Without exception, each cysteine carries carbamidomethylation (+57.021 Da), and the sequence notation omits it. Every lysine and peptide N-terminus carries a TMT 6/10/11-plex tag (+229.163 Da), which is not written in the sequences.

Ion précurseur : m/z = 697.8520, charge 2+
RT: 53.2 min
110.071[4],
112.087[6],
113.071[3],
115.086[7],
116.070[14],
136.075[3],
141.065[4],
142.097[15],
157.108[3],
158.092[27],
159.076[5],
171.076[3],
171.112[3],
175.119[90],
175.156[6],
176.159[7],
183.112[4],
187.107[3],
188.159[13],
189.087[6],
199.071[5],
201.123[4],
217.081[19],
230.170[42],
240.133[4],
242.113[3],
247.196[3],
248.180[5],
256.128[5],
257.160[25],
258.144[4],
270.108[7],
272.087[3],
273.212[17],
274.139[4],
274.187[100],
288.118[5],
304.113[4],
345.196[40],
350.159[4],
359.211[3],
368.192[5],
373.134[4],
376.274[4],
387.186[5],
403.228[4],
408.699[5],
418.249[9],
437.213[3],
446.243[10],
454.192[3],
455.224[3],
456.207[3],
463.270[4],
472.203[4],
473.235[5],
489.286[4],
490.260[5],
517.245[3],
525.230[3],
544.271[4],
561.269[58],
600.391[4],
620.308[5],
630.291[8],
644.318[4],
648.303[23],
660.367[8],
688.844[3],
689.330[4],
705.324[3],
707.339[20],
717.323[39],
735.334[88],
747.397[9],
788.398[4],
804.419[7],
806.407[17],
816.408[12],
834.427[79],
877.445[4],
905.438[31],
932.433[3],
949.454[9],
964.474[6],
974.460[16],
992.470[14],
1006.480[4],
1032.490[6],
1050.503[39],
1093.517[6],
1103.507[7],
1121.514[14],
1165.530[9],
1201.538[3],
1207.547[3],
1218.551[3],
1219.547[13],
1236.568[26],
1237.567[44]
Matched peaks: 274.19 y2; 175.12 y1; 735.33 b5; 834.43 y8; 561.27 b3; 230.17 whole tag; 345.20 b1; 717.32 b5-H2O; 1050.50 y10; 905.44 b7; 158.09 y1-NH3; 257.16 y2-NH3; 648.30 b4; 707.34 a5; 217.08 int(TD); 974.46 b8-H2O; 1121.51 b9; 992.47 b8; 446.24 b2; 418.25 a2; 747.40 y7; 949.45 y9; 630.29 b4-H2O; 660.37 y6; 270.11 int(ASE-H2O); 1103.51 b9-H2O; 1093.52 a9; 112.09 imm R-NH3; 1032.49 y10-H2O; 189.09 int(TD-CO); 964.47 a8; 199.07 int(TD-H2O); 490.26 y4; 159.08 int(AS); 288.12 int(ASE); 256.13 int(SSV-H2O); 387.19 int(VASE); 473.24 y4-NH3; 620.31 a4; 258.14 int(SVA); 403.23 y3; 240.13 int(SVA-H2O); 304.11 int(TDS); 274.14 int(SSV); 141.07 int(AS-H2O); 877.45 a7; 544.27 y5-NH3; 689.33 p-NH3²⁺; 517.25 y10-NH3²⁺; 688.84 p-H2O²⁺; 157.11 y1-H2O; 171.11 int(VA); 932.43 y9-NH3; 187.11 int(SV)
Peptide call: DTDSSVASEVR (confidence 0.99)
PTMs: only the fixed ones | Molecular formula: C53[13C]4H96N15[15N]O24 | Calculated monoisotopic mass: 1393.6888 Da | Precursor mass error: +0.5 ppm | Share of listed intensity explained: 75% | Source protein: Lipolysis-stimulated lipoprotein receptor (LSR, Q86X29) | Measured neutral mass: 1393.689 Da

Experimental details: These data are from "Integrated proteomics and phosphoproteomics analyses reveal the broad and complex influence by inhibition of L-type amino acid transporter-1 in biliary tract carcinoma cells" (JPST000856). The analysed material came from Homo sapiens. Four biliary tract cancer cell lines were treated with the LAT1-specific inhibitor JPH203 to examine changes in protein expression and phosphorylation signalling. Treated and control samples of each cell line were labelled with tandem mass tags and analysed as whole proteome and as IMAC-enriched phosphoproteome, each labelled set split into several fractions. Conditions of this sample: strain: KKU-213; material: biliary tract cancer cells; extract: whole proteome. Enzyme used for proteolysis: trypsin. Recorded on Q Exactive.